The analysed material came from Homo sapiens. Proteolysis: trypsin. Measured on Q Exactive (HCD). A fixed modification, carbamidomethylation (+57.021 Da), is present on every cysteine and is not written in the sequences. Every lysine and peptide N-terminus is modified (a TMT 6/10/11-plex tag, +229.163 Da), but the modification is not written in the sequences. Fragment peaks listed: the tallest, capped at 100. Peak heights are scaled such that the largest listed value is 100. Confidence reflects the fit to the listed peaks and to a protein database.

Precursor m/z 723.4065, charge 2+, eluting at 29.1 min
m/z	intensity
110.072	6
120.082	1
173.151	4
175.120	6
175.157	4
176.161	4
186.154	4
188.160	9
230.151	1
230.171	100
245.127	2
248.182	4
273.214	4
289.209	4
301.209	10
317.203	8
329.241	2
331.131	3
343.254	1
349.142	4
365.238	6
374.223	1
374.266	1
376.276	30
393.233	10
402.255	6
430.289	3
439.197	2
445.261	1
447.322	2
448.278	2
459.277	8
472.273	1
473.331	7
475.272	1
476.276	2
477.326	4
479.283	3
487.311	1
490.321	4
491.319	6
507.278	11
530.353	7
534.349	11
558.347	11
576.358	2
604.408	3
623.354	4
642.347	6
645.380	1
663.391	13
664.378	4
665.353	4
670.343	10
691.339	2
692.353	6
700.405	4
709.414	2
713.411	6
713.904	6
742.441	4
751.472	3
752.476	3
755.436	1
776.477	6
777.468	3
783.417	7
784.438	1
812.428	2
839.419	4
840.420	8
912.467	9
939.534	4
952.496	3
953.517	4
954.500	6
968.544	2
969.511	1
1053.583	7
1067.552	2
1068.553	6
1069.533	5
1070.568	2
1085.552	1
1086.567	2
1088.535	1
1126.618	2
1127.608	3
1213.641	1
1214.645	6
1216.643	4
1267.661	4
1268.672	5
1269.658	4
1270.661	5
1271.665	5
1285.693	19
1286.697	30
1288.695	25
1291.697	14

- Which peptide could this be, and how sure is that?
  YNYIEGTK 0.99

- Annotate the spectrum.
  230.171 is whole tag, 376.276 is y1, 663.391 is y4, 507.278 is b2, 534.349 is y3, 393.233 is b1, 670.343 is b3, 912.467 is b5, 783.417 is b4, 1053.583 is y7, 642.347 is a3, 776.477 is y5, 365.238 is a1, 939.534 is y6, 477.326 is y2, 479.283 is a2, 755.436 is a4, 645.380 is y4-H2O

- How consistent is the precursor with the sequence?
  Against the calculated m/z of 723.4057, the error is +1.2 ppm.

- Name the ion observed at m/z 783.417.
  The m/z 783.417 peak is b4, meaning the first 4 residues (YNYI), charge 1+.